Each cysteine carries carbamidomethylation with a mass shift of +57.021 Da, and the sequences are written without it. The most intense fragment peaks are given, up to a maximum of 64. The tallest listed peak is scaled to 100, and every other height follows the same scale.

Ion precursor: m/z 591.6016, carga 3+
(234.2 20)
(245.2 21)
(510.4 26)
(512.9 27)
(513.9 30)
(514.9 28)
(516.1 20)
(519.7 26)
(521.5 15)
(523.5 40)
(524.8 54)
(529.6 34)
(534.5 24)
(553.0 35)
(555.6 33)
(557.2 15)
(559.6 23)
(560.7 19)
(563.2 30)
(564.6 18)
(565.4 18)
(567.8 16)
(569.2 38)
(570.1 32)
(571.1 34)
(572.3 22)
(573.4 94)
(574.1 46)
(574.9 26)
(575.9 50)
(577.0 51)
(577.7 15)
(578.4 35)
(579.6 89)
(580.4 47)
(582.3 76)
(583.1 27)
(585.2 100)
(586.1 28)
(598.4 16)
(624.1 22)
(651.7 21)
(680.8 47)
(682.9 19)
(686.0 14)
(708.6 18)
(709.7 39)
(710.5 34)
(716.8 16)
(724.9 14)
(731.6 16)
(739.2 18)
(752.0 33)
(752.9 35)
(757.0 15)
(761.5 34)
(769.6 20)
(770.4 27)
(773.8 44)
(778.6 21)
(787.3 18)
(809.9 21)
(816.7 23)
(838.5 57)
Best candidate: PGGGSGGGGGSSPGEADTGRR
Assignment confidence: very likely
Other contenders: none
Mods: none | Theoretical neutral mass: 1771.7834 Da | Precursor mass error: -0.2 ppm | Intensity explained: 20% | Cleavages seen: 10 of 20 | Observed mass: 1771.783 Da | Residues the ladder does not order: G9-S11, S12-A16, T18-R21
Peak assignments: 585.2 is b16++; 838.5 is y20++; 680.8 is y15++; 523.5 is y10++; 709.7 is y16++; 752.9 is y17++; 624.1 is y13++; 245.2 is y4++; 809.9 is y19++; 521.5 is y18+++

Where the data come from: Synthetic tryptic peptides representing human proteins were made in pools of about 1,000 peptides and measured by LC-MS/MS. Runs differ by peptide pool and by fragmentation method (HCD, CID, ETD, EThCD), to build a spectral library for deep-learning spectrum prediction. Fragment spectra were generated by CID and measured on Orbitrap Fusion ETD. The fragment scans are low resolution (about ±0.5 m/z). These are synthetic peptides, not a digest.